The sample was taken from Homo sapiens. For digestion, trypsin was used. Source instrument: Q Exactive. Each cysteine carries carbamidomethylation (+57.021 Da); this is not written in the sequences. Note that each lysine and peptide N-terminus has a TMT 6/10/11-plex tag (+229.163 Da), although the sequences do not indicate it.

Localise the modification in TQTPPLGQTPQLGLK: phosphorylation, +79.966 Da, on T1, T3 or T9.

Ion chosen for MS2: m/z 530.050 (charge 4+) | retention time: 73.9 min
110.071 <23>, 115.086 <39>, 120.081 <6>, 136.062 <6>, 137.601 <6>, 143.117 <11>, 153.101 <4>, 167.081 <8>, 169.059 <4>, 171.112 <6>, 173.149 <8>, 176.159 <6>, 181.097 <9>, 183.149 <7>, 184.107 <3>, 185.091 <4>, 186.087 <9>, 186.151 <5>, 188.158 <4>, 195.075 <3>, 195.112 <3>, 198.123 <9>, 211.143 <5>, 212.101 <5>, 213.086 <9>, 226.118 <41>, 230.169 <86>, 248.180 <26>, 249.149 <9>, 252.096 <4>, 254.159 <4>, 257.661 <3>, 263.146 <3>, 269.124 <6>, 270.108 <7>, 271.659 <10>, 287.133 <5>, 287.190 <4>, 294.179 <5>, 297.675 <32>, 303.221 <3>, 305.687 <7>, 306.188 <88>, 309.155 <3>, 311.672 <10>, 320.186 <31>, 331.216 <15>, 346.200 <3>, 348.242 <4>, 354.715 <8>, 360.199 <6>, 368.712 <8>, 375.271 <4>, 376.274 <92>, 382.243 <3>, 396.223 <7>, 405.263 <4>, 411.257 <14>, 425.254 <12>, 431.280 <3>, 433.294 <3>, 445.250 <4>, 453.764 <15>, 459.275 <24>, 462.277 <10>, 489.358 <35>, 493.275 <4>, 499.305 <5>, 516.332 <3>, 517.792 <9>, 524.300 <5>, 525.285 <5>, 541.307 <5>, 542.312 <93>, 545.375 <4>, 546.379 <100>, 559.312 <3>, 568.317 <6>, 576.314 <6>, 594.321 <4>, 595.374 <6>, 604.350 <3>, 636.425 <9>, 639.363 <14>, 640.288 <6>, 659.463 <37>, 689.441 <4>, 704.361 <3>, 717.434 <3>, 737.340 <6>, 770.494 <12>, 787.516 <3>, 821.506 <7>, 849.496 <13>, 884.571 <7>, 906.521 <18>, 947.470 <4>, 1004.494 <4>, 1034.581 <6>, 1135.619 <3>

It sits on T3: TQT(+79.97)PPLGQTPQLGLK. Agreement with b1+ at 331.216 and b2+ at 459.275 is found for T3 but not for T1. A modification at T3 accounts for b3+ at 640.288, b4+ at 737.340 and b7+ at 1004.494, whereas one at T9 does not.

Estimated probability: 99%
Marked peaks: 546.379 [y3+], 542.312 [b3-H3PO4+], 376.274 [y1+], 230.169 [whole tag], 659.463 [y4+], 489.358 [y2+], 459.275 [b2+], 906.521 [b7-H3PO4+], 331.216 [b1+], 639.363 [b4-H3PO4+], 849.496 [b6-H3PO4+], 770.494 [y5-NH3+], 396.223 [internal PLGQ], 884.571 [y6+], 1034.581 [b8-H3PO4+], 737.340 [b4+], 269.124 [internal GQT-H2O], 640.288 [b3+], 287.133 [internal GQT], 594.321 [internal PPLGQT], 1004.494 [b7+], 947.470 [b6+], 493.275 [internal PPLGQ], 787.516 [y5+], 431.280 [a2+], 1135.619 [b9-H3PO4+], 303.221 [a1+]